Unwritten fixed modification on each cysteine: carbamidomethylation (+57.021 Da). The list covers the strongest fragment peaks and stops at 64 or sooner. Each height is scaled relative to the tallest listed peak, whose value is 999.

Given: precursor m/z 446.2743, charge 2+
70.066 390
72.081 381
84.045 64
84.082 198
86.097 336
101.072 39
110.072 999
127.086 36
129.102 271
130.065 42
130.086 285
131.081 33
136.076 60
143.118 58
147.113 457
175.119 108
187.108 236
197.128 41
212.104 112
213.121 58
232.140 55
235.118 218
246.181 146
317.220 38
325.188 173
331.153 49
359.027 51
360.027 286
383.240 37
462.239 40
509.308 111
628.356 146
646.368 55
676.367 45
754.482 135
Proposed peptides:
* HPNILAVK	99%
Modified residues: none; Calculated monoisotopic mass: 890.5338 Da; Intensity explained: 78%; Protein: 4-hydroxy-tetrahydrodipicolinate synthase (dapA, A0ACD4B237); Protein positions: 160-167; Observed mass: 890.534 Da; Residues whose order the peaks leave open: N3-L5
Annotated peaks:
- immonium P, 70.066
- immonium V, 72.081
- immonium K-NH3, 84.082
- immonium L/I, 86.097
- immonium H, 110.072
- y1-H2O, 129.102
- y1-NH3, 130.086
- y1, 147.113
- int PN, 212.104
- b2, 235.118
- y2, 246.181
- y3, 317.220
- int PNI, 325.188
- b3-H2O, 331.153
- int PNILA, 509.308
- b6-H2O, 628.356
- b6, 646.368
- y7, 754.482

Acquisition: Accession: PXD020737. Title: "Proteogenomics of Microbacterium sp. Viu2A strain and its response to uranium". The origin of the sample is Microbacterium sp. Sample conditions: strain: Viu2A. Enzyme used for proteolysis: trypsin. Analysis was carried out on Q Exactive HF.